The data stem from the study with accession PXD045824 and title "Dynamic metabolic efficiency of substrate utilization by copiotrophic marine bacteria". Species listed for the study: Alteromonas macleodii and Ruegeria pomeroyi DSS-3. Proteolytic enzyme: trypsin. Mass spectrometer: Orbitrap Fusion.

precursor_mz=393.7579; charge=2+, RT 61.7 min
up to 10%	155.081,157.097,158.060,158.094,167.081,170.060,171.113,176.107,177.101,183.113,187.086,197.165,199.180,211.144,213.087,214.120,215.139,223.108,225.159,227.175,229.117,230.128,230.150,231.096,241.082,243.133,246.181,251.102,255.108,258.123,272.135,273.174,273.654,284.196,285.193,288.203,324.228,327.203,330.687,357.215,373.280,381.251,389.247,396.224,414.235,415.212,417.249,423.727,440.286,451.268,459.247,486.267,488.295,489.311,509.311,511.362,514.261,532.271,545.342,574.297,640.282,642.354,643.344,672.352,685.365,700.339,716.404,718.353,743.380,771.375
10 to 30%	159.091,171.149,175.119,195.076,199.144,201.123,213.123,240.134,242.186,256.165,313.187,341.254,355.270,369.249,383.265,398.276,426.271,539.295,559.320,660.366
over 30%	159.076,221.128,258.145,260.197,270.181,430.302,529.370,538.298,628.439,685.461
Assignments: [(159.076, "b2"), (230.150, "a3"), (240.134, "b3-18"), (242.186, "y2-18"), (256.165, "internal GVV"), (258.145, "b3"), (260.197, "y2"), (270.181, "internal VGI"), (284.196, "internal GII"), (313.187, "internal GVVG"), (355.270, "y3-18"), (357.215, "b4"), (369.249, "internal VVGI"), (373.280, "y3"), (383.265, "internal VGII"), (396.224, "b5-18"), (414.235, "b5"), (430.302, "y4"), (509.311, "b6-18"), (529.370, "y5"), (628.439, "y6"), (685.461, "y7")]
Match: TGVVGIIK 0.99
PTMs: none; Precursor error: +0.2 ppm; Intensity explained: 52%; Bond coverage: 6 of 7; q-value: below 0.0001; Source protein: Amidohydrolase family protein (SPO2808, Q5LPP0); Location: 57-64; Organism: Ruegeria pomeroyi; Precursor neutral mass: 785.501 Da